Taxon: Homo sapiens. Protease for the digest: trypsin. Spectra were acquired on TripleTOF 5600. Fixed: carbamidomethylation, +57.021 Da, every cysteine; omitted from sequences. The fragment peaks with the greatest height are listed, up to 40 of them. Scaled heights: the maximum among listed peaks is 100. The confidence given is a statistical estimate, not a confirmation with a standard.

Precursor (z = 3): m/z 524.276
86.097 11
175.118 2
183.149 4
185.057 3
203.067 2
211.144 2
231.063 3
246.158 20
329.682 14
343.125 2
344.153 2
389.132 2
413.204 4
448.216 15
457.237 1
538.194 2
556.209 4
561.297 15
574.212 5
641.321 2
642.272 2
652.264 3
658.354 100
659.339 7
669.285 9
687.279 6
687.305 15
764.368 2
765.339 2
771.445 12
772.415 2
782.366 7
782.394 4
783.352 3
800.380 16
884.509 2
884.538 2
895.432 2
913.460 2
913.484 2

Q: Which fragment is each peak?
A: 175.118 = y1+, 246.158 = y2+, 448.216 = y4+, 561.297 = y5+, 658.354 = y6+, 329.682 = y6++, 771.445 = y7+, 884.509 = y8+, 231.063 = b2+, 389.132 = b4+, 574.212 = b6+, 687.305 = b7+, 800.380 = b8+, 913.460 = b9+, 344.153 = y3-NH3+, 641.321 = y6-NH3+, 556.209 = b6-H2O+, 669.285 = b7-H2O+, 782.366 = b8-H2O+, 783.352 = b8-NH3+, 203.067 = a2+, 183.149 = internal-LP-CO, 211.144 = internal-LP, 413.204 = internal-PLSD, 86.097 = Imm-L/I

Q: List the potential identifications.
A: DDGTGQLLLPLSDAR - very high

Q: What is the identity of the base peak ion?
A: Identity of m/z 658.354: y6+ - the last 6 residues (PLSDAR), charge 1+.

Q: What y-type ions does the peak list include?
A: y1, y2, y4, y5, y6, y7 and y8.